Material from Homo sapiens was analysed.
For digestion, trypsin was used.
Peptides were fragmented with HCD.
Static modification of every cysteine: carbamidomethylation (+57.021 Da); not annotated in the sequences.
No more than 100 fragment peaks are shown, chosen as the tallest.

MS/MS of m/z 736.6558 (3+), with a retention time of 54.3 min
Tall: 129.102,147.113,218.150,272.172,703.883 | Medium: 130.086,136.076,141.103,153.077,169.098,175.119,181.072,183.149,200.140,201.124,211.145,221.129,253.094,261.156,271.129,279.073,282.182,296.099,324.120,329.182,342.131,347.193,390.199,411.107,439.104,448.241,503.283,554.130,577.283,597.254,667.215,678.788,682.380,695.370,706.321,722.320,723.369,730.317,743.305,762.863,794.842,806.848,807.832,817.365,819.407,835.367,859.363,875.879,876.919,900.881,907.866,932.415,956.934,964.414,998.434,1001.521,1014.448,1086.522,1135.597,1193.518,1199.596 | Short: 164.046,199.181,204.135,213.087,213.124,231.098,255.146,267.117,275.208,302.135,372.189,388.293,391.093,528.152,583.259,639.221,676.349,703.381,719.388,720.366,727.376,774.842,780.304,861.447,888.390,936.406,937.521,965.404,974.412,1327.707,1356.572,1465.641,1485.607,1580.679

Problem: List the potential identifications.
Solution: (carb)-HDCDLLREQYEEETEAK
Reliability: 0.99
Not ruled out: -

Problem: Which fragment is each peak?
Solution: 147.113 (y1) | 218.150 (y2) | 347.193 (y3) | 448.241 (y4) | 577.283 (y5) | 706.321 (y6) | 835.367 (y7) | 998.434 (y8) | 762.863 (y12^2) | 819.407 (y13^2) | 876.919 (y14^2) | 956.934 (y15^2) | 1014.448 (y16^2) | 181.072 (b1) | 296.099 (b2) | 129.102 (y1-H2O) | 130.086 (y1-NH3) | 200.140 (y2-H2O) | 201.124 (y2-NH3) | 329.182 (y3-H2O) | 817.365 (y7-H2O) | 936.406 (b7-NH3) | 597.254 (b9-NH3^2) | 1356.572 (b10-NH3) | 678.788 (b10-NH3^2) | 1485.607 (b11-NH3) | 743.305 (b11-NH3^2) | 807.832 (b12-NH3^2) | 153.077 (a1) | 302.135 (int. TEA) | 391.093 (int. DCD) | 136.076 (Imm-Y)

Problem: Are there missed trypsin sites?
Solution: Yes: after R7 (1 in all).